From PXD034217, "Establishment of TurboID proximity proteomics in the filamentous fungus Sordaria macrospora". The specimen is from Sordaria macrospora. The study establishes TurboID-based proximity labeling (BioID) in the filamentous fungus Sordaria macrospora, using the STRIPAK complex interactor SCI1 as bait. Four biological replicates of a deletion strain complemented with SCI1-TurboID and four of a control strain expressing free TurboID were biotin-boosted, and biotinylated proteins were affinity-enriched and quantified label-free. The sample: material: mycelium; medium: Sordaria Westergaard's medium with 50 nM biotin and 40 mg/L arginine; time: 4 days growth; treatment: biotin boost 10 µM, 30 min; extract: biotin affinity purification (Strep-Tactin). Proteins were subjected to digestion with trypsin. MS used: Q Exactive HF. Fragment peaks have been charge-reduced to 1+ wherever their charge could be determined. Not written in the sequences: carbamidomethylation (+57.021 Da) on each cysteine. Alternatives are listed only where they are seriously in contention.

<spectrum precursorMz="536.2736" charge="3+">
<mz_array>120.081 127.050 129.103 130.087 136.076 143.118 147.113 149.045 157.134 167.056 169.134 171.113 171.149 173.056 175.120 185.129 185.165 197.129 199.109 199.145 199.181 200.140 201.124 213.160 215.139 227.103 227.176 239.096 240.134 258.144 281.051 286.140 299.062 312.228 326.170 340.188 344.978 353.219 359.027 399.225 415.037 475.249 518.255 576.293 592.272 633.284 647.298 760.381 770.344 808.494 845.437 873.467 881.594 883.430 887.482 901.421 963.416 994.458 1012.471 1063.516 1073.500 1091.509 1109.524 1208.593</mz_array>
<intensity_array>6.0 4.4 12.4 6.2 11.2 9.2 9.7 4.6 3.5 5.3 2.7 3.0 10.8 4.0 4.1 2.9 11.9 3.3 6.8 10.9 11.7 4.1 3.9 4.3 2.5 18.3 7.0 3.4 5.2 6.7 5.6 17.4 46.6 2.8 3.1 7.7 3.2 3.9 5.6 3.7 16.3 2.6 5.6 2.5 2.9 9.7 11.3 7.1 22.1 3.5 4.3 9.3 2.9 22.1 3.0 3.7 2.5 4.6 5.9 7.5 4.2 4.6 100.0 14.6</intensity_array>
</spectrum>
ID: GDIIVPELHDAS(fo)GQK
Assignment confidence: 0.85
Alternative assignments: n/a
PTMs: formylation on S12
Calculated mass: 1605.7999 Da
Precursor error: -0.5 ppm
Backbone bonds with an ion: 10 of 14
Protein: Pyruvate carboxylase (SMACR_05967, A0A8S8ZUM7)
Position in protein: 489-503
Protein's organism: Sordaria macrospora
Order not fixed by the main ion series: G1-D2, A11-Q14
Peak labels: {"147.113": "y1+", "518.255": "y5+", "633.284": "y6+", "770.344": "y7+", "883.430": "y8+", "1012.471": "y9+", "1109.524": "y10+", "1208.593": "y11+", "173.056": "b2+", "286.140": "b3+", "399.225": "b4+", "129.103": "y1-H2O+", "130.087": "y1-NH3+", "994.458": "y9-H2O+", "1091.509": "y10-H2O+", "258.144": "a3+", "169.134": "int VP-CO", "185.165": "int IV-CO", "197.129": "int VP", "199.109": "int PE-CO", "199.181": "int II-CO", "213.160": "int IV", "227.103": "int PE", "227.176": "int II", "326.170": "int VPE", "340.188": "int PEL", "592.272": "int PELHD"}